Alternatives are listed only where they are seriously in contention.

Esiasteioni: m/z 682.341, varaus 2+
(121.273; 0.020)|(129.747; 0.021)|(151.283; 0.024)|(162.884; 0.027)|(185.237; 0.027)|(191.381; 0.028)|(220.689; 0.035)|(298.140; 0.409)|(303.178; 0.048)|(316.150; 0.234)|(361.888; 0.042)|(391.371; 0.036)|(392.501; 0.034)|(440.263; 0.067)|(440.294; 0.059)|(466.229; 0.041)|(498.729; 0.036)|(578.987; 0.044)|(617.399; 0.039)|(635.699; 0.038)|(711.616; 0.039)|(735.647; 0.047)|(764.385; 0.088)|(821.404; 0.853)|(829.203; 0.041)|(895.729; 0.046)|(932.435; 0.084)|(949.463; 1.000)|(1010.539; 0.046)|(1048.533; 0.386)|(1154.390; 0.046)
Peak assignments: y3 = 303.178; y6 = 764.385; y7 = 821.404; y8 = 949.463; y9 = 1048.533; b3 = 316.150; y8-17 = 932.435; b3-18 = 298.140
Top hit: DSIVQGFQWGAR, probability 0.90
Formula: C61H90N18O18; Calculated monoisotopic mass: 1362.6680 Da; Share of listed intensity explained: 78%; Cleavages seen: 5 of 11; Order taken from the database: D1-I3, F7-W9, G10-R12

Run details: Organism: Arabidopsis thaliana. The proteins had been digested by trypsin. The mass spectrometer was Q Exactive. Fragments with a clear isotope pattern were recalculated as singly charged ions.